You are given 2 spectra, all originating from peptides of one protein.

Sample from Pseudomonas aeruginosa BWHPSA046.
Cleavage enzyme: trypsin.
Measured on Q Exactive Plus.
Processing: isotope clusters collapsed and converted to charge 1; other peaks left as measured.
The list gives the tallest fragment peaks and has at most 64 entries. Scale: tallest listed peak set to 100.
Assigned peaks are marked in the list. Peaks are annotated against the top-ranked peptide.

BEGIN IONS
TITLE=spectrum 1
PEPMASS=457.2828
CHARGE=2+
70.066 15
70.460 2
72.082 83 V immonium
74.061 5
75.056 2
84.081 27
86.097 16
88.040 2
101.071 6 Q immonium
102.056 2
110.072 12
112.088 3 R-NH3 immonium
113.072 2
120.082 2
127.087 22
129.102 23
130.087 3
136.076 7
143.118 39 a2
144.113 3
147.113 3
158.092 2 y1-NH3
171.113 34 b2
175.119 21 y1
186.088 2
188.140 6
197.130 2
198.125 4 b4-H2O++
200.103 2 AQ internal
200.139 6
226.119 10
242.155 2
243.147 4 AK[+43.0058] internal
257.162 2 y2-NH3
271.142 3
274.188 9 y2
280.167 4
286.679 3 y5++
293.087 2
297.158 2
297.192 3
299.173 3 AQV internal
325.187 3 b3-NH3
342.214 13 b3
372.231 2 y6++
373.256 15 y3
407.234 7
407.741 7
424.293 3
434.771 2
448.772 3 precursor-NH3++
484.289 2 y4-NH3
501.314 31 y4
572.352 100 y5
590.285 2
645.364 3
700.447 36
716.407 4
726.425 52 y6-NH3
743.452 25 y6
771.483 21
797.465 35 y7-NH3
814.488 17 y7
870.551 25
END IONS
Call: VAK[+43.0058]AQVVR 90%

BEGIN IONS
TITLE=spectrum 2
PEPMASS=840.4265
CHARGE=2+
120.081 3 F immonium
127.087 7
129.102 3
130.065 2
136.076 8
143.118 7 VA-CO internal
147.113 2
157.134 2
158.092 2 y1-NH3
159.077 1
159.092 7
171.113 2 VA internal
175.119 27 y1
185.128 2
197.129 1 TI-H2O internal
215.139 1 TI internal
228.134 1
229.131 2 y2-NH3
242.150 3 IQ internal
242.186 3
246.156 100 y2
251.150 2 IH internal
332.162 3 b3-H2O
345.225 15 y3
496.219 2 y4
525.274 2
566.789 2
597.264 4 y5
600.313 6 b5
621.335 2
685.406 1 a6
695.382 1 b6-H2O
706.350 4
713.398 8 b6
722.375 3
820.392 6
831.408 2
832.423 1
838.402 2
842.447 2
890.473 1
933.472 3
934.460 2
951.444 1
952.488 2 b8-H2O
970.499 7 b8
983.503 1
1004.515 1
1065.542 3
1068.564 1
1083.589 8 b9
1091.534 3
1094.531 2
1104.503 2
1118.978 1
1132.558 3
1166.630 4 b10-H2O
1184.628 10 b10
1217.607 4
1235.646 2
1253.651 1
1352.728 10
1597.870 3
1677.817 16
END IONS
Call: FTTIHIQELTC[+47.9847]VAR 85%

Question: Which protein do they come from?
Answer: DNA-directed RNA polymerase subunit beta (rpoB, Q51561).

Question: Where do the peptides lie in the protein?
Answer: VAKAQVVR (330-337), FTTIHIQELTCVAR (833-846).

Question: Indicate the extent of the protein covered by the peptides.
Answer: Of the 1357 residues in the protein, the peptides cover 22, or 2%.